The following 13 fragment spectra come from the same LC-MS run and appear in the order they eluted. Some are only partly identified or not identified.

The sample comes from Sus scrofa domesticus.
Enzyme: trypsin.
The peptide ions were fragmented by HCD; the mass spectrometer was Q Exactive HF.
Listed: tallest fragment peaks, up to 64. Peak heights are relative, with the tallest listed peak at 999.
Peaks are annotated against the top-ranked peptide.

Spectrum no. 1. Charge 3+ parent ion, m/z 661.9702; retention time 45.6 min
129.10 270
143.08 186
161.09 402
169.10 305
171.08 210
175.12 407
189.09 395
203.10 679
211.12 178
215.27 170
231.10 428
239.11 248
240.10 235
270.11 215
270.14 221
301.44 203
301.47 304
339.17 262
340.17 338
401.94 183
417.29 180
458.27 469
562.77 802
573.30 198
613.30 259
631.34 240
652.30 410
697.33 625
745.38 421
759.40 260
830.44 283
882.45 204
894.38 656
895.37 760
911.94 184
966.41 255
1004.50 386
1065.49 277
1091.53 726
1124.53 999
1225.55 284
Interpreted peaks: 175.12 = y1 | 458.27 = y4 | 573.30 = y5 | 1124.53 = y10 | 562.77 = y10^2 | 613.30 = y11^2 | 697.33 = y13^2 | 189.09 = b2 | 171.08 = b2-18 | 161.09 = a2 | 270.14 = PAT internal
Proposed peptides:
* TSTDADPATPTSHEDSPVR - 90%
Chemical formula: C80H126N24O35 | Calculated monoisotopic mass: 1982.8817 Da | Intensity explained: 34%

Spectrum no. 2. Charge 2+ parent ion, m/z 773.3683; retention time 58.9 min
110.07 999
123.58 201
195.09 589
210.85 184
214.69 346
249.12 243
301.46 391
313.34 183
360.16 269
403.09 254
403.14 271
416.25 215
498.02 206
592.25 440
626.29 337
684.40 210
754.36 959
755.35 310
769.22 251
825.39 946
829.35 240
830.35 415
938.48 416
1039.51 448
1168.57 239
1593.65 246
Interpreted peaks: 754.36 = y7 | 825.39 = y8 | 938.48 = y9 | 1168.57 = y11 | 360.16 = b3-18 | 249.12 = a2 | 110.07 = H immonium
Proposed peptides:
* EFTETLAGAGEHQR - 90%
Chemical formula: C65H100N20O24 | Calculated monoisotopic mass: 1544.7219 Da | Intensity explained: 42%

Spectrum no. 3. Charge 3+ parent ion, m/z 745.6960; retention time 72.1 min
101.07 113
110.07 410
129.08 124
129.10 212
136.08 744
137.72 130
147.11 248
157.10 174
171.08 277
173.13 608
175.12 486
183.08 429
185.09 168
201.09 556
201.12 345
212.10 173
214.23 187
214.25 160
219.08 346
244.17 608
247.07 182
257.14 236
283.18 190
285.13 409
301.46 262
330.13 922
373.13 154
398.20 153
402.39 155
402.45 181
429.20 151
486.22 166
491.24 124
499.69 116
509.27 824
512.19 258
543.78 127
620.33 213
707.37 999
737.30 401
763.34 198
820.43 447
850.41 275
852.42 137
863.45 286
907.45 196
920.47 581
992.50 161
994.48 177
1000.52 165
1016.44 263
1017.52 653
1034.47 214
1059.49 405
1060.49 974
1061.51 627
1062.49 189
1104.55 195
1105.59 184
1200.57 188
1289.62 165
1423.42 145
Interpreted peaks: 175.12 = y1 | 620.33 = y6 | 707.37 = y7 | 920.47 = y10 | 1017.52 = y11 | 509.27 = y11^2 | 1104.55 = y12 | 247.07 = b2 | 512.19 = b5 | 737.30 = b7 | 1034.47 = b10 | 543.78 = y12-18^2 | 219.08 = a2 | 212.10 = PGG internal | 398.20 = PGGVS internal | 101.07 = Q immonium | 110.07 = H immonium
Proposed peptides:
* MDGAHPQPISPSPGGVSSSALSR - 99%
Chemical formula: C93H151N29O33S | Calculated monoisotopic mass: 2234.0750 Da | Intensity explained: 32%

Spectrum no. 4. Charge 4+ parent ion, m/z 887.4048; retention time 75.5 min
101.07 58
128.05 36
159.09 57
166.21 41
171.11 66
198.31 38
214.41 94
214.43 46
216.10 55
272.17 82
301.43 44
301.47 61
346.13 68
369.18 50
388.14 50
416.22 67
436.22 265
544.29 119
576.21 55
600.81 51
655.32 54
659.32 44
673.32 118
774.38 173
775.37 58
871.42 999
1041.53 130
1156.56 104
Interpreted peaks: 272.17 = y2 | 416.22 = y4 | 544.29 = y5 | 673.32 = y6 | 774.38 = y7 | 871.42 = y8 | 436.22 = y8^2 | 1041.53 = y10 | 655.32 = y6-18 | 171.11 = GL internal | 216.10 = SQ internal | 346.13 = SEE internal | 101.07 = Q immonium | 159.09 = W immonium
Proposed peptides:
* VSEETESQQQWDTSKGEQVSQNGLPTEQGSPR - 60%

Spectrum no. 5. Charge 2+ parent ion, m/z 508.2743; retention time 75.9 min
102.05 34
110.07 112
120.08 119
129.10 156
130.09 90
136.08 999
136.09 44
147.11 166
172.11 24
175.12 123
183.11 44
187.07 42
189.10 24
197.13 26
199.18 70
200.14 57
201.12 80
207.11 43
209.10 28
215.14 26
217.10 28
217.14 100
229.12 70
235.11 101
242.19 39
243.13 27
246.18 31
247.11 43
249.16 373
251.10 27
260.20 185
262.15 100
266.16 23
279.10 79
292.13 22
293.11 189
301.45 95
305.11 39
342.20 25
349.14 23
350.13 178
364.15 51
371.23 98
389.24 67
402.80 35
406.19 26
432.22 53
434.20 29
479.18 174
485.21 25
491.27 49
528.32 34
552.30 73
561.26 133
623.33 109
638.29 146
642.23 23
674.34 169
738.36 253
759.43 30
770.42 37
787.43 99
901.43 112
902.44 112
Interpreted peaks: 175.12 = y1 | 432.22 = y3 | 561.26 = y4 | 674.34 = y5 | 787.43 = y6 | 229.12 = b2 | 342.20 = b3 | 201.12 = a2 | 102.05 = E immonium
Proposed peptides:
* LDILEQER - 90%
Chemical formula: C43H74N12O16 | Calculated monoisotopic mass: 1014.5346 Da | Intensity explained: 13%

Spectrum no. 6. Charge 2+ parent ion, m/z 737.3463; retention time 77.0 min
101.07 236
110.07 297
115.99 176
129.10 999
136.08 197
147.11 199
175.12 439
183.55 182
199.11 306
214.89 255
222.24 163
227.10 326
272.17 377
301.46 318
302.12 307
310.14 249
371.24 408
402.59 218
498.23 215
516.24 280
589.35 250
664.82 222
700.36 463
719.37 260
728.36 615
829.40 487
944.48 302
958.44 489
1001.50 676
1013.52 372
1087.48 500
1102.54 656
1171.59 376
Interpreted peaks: 175.12 = y1 | 272.17 = y2 | 700.36 = y6 | 829.40 = y7 | 958.44 = y8 | 1087.48 = y9 | 516.24 = b4 | 498.23 = b4-18 | 101.07 = Q immonium
Proposed peptides:
* (pyro)-QFKEEEGEEIPR - 99%
Chemical formula: C64H96N16O24 | Calculated monoisotopic mass: 1472.6783 Da | Intensity explained: 30%

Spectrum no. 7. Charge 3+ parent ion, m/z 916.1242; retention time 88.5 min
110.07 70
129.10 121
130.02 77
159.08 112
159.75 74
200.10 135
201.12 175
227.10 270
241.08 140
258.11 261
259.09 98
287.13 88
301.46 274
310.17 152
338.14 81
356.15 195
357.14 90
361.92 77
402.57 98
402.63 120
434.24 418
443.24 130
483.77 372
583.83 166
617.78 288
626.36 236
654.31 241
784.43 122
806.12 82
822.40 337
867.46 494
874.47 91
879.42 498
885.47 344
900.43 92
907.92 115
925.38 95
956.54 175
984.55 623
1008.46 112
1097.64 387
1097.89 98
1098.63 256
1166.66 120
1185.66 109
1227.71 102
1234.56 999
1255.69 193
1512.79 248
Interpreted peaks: 310.17 = y2 | 654.31 = y5 | 822.40 = y7 | 879.42 = y8 | 1008.46 = y9 | 1234.56 = y11 | 617.78 = y11^2 | 626.36 = b6 | 784.43 = b8 | 885.47 = b9 | 443.24 = b9^2 | 984.55 = b10 | 1097.64 = b11 | 1255.69 = b13 | 1512.79 = b15 | 129.10 = y1-18 | 867.46 = b9-18 | 434.24 = b9-18^2 | 483.77 = b10-18^2 | 1166.66 = b12-18 | 583.83 = b12-18^2 | 159.08 = SA internal | 200.10 = AQ internal | 201.12 = TV internal | 227.10 = EP internal | 241.08 = EE-18 internal | 258.11 = QE internal | 259.09 = EE internal | 287.13 = SAQ internal
Proposed peptides:
* RLLGADSATVLSAQEPEEGPASQEYK - 90%
Chemical formula: C117H188N32O44 | Calculated monoisotopic mass: 2745.3457 Da | Intensity explained: 77%

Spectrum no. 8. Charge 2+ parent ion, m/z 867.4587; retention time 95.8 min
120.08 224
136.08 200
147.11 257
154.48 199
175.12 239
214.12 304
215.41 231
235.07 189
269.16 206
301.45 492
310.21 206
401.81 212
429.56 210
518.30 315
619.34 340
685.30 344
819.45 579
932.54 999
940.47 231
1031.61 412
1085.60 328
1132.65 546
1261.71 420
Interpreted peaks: 147.11 = y1 | 518.30 = y5 | 619.34 = y6 | 819.45 = y8 | 932.54 = y9 | 1031.61 = y10 | 1132.65 = y11 | 1261.71 = y12 | 214.12 = b3 | 685.30 = b7-18
Proposed peptides:
* VGGMQETVLTVTGQSVK - 99%
Chemical formula: C73H128N20O26S | Calculated monoisotopic mass: 1732.9029 Da | Intensity explained: 59%

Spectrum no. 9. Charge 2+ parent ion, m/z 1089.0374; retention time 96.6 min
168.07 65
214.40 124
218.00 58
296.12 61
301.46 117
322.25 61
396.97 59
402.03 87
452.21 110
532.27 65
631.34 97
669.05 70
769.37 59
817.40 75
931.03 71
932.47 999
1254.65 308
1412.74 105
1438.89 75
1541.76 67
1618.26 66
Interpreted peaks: 532.27 = y4 | 631.34 = y5 | 817.40 = y7 | 1254.65 = y11 | 1412.74 = y13 | 932.47 = y17^2 | 296.12 = b3-18 | 452.21 = EPPQ internal
Proposed peptides:
* SPEPPQESAPVQIADVEVER - 90%
Chemical formula: C93H149N25O35 | Calculated monoisotopic mass: 2176.0648 Da | Intensity explained: 65%

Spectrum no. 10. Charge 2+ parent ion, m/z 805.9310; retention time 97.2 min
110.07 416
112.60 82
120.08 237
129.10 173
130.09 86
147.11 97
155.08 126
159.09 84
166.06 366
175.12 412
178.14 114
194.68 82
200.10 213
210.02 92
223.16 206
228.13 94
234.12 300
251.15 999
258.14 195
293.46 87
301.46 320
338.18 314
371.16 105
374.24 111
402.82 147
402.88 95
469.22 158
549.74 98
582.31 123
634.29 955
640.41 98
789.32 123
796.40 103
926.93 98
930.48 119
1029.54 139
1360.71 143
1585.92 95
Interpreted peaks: 147.11 = y1 | 374.24 = y3 | 930.48 = y8 | 1029.54 = y9 | 1360.71 = y12 | 251.15 = b2 | 338.18 = b3 | 469.22 = b4 | 582.31 = b5 | 796.40 = b7 | 129.10 = y1-18 | 130.09 = y1-17 | 258.14 = y2-17 | 223.16 = a2 | 228.13 = VQ internal | 110.07 = H immonium
Proposed peptides:
* LHSMIVDLDNVVQK - 99%
Chemical formula: C70H119N19O22S | Calculated monoisotopic mass: 1609.8498 Da | Intensity explained: 45%

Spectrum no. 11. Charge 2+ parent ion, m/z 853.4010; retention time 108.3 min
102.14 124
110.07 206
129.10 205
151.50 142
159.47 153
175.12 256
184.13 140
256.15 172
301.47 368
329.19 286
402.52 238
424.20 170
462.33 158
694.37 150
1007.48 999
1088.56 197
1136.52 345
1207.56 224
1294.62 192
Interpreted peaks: 175.12 = y1 | 329.19 = y3 | 1007.48 = y9 | 1136.52 = y10 | 1207.56 = y11 | 1294.62 = y12
Proposed peptides:
* GAPWSAEPAAFYEPGR - 90%
Chemical formula: C79H108N20O23 | Calculated monoisotopic mass: 1704.7896 Da | Intensity explained: 49%

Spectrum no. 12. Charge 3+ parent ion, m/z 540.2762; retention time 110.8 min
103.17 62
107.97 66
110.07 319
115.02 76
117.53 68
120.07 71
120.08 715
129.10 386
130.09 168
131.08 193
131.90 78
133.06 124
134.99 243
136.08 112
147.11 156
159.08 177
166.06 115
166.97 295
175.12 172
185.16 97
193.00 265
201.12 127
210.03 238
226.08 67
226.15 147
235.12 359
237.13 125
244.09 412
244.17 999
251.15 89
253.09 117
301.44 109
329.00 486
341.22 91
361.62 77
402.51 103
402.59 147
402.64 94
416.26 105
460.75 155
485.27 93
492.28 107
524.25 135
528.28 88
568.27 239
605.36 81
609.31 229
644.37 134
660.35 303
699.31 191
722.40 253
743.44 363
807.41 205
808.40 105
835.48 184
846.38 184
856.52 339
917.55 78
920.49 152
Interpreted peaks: 147.11 = y1 | 244.17 = y2 | 660.35 = y6 | 568.27 = b5 | 699.31 = b6 | 846.38 = b7 | 129.10 = y1-18 | 130.09 = y1-17 | 226.15 = y2-18 | 110.07 = H immonium | 120.08 = F immonium
Proposed peptides:
* TTIHDMFLSTLDPK - 90%
Chemical formula: C72H115N17O23S | Calculated monoisotopic mass: 1617.8072 Da | Intensity explained: 33%

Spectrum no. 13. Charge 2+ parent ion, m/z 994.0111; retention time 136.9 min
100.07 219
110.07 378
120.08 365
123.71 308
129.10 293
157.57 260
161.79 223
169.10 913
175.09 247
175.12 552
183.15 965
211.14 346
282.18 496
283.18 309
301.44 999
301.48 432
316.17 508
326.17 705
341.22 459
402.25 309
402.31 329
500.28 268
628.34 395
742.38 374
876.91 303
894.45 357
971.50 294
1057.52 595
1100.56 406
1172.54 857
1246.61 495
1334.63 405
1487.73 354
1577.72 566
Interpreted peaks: 175.12 = y1 | 628.34 = y6 | 742.38 = y7 | 1057.52 = y10 | 1172.54 = y11 | 1487.73 = y14 | 316.17 = b3 | 500.28 = b5 | 282.18 = PAL internal | 120.08 = F immonium
Proposed peptides:
* AFPALTTLDLSDNPGLGER - 90%
Chemical formula: C87H139N23O30 | Calculated monoisotopic mass: 1986.0058 Da | Intensity explained: 31%